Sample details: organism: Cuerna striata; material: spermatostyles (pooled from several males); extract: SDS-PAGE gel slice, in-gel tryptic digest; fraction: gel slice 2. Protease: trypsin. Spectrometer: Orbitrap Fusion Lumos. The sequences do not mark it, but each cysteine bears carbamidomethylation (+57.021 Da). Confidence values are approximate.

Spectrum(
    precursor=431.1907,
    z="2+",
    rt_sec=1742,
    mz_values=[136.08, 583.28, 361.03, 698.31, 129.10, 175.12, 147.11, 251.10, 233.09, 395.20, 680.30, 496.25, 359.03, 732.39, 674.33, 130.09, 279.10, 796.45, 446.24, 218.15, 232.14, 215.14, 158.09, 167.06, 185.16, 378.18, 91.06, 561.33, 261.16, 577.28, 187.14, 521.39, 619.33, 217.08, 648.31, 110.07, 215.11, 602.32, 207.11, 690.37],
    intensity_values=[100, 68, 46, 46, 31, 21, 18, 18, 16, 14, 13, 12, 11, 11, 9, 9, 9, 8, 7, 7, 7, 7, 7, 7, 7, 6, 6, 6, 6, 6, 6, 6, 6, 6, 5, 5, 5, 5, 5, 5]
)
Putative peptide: YDSTYGR (0.99)
Modified residues: none
Monoisotopic mass: 860.3664 Da
Error: +0.5 ppm
Share of listed intensity explained: 55%
Protein: Glyceraldehyde 3-phosphate dehydrogenase NAD(P) binding domain-containing protein (g.25440, A0A1B6EKT3)
Observed mass: 860.367 Da
Peak assignments:
y1	175.12
y2	232.14
y3	395.20
y4	496.25
y5	583.28
y6	698.31
b2	279.10
y1-NH3	158.09
y2-NH3	215.11
y3-NH3	378.18
y6-H2O	680.30
a2	251.10
Imm-Y	136.08